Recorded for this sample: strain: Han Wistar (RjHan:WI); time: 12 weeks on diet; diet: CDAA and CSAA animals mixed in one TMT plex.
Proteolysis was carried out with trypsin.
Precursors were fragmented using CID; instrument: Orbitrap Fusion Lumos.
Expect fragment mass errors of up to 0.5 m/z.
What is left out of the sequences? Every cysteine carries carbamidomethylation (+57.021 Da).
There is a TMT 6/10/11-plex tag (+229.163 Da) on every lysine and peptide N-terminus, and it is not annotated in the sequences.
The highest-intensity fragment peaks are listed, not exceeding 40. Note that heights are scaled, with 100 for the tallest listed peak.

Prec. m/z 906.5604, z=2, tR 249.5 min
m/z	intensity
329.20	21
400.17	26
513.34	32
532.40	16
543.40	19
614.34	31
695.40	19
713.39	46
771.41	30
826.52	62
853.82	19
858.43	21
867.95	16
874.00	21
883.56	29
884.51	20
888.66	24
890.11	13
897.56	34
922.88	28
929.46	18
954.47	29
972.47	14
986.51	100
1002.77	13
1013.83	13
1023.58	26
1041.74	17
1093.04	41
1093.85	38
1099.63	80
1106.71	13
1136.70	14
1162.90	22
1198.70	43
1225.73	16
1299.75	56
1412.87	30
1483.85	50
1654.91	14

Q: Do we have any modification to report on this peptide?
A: No, none.

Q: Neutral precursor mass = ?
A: 1811.106 Da, where the mass equals 2 times (m/z − 1.00728).

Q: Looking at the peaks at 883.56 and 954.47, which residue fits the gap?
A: Between the peaks lies a gap of 70.91, matching alanine (A), for which the residue mass is 71.04.

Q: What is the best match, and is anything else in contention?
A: VALTVLGASLALLGER
Certainty: near certain, 99%

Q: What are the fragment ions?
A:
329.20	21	b_1
400.17	26	b_2
513.34	32	b_3
532.40	16	?
543.40	19	?
614.34	31	b_4
695.40	19	b_5-18
713.39	46	b_5
771.41	30	y_7
826.52	62	b_6
853.82	19	?
858.43	21	y_8
867.95	16	?
874.00	21	?
883.56	29	b_7
884.51	20	b_7 13C
888.66	24	?
890.11	13	?
897.56	34	prec-18(2+)
922.88	28	?
929.46	18	y_9
954.47	29	b_8
972.47	14	?
986.51	100	y_10
1002.77	13	?
1013.83	13	?
1023.58	26	b_9-18
1041.74	17	b_9
1093.04	41	?
1093.85	38	?
1099.63	80	y_11
1106.71	13	?
1136.70	14	b_10-18
1162.90	22	?
1198.70	43	y_12
1225.73	16	b_11
1299.75	56	y_13
1412.87	30	y_14
1483.85	50	y_15
1654.91	14	?

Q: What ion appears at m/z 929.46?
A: m/z 929.46 = y_9; the last 9 residues (ASLALLGER), charge 1+.

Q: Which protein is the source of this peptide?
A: Serum paraoxonase/lactonase 3 (Pon3, Q68FP2), residues 5 to 20.